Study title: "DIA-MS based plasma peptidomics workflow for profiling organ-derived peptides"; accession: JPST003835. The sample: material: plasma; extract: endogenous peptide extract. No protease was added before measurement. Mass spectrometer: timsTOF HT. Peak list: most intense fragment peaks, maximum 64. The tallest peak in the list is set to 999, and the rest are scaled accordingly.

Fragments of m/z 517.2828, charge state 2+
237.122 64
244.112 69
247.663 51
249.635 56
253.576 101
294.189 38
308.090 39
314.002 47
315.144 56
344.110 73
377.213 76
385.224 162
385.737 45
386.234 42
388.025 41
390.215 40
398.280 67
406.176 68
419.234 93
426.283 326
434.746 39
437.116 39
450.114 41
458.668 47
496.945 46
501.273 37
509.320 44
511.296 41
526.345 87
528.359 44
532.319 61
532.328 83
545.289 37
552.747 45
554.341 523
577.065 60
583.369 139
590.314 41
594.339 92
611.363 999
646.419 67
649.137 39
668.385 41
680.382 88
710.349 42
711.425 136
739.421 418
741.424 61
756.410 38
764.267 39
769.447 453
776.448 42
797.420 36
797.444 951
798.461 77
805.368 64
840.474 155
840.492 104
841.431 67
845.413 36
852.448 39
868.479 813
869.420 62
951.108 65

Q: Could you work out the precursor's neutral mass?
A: 1032.551 Da [(m/z − 1.00728) × 2].

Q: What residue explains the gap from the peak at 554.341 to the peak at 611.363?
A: A residue mass of 57.021, that of glycine (G), matches the observed gap of 57.022.

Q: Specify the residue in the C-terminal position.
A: F (phenylalanine).

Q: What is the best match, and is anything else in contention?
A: {"RGVLQGWAF": "near certain, 98%"}

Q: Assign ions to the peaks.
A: {"237.122": "y2", "315.144": "int. GWA", "390.215": "b7-H2O 2+", "426.283": "b4", "434.746": "b8 2+", "526.345": "a5", "554.341": "b5", "583.369": "a6", "594.339": "b6-NH3", "611.363": "b6", "769.447": "a7", "797.444": "b7", "868.479": "b8"}